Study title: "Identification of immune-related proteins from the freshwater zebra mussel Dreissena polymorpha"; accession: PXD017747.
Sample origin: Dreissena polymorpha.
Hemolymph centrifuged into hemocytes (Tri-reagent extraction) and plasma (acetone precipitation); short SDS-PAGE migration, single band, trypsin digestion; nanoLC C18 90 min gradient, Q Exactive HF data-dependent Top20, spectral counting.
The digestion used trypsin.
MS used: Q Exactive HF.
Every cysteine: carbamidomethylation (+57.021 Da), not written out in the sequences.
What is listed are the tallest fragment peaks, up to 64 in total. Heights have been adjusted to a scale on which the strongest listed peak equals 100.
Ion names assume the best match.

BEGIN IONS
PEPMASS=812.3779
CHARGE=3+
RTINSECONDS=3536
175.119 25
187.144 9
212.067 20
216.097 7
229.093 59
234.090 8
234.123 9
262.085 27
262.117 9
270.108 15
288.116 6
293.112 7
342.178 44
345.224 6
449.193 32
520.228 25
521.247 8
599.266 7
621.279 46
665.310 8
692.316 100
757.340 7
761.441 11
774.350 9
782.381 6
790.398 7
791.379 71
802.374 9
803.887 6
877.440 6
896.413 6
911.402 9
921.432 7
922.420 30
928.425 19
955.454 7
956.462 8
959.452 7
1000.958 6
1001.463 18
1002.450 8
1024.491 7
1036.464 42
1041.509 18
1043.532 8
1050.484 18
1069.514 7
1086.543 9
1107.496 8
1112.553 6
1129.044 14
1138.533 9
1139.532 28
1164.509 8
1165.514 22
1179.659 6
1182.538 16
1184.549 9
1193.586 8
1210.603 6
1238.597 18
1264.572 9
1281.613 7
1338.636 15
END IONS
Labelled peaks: 175.119 -> y1 +R; 449.193 -> y4 +GGC; 520.228 -> y5 +A; 621.279 -> y6 +T; 692.316 -> y7 +A; 791.379 -> y8 +V; 922.420 -> y9 +M; 1036.464 -> y10 +N; 1107.496 -> y11 +A; 262.117 -> b2 +NF; 599.266 -> b5 +EAH; 757.340 -> b7 +SA; 928.425 -> b8 +K[Carbamyl]; 1041.509 -> b9 +L; 1112.553 -> b10 +A; 774.350 -> y8-NH3; 911.402 -> b8-NH3; 1024.491 -> b9-NH3; 234.123 -> a2; 270.108 -> internal ADT-H2O; 288.116 -> internal ADT
Peptide: NFEAHSAK[Carbamyl]LADTANMVATAGGCR
Certainty: probable, 90%
Modifications: carbamylation on K8; Calculated mass: 2434.1118 Da; Explained intensity: 49%; Cleavages seen: 15 of 22; From protein: Vinculin (DPMN_012852, A0A9D4N7T8); Organism: Dreissena polymorpha; Residues the ladder does not order: N1-F2, E3-H5, S6-A7, D11-T12, G20-C22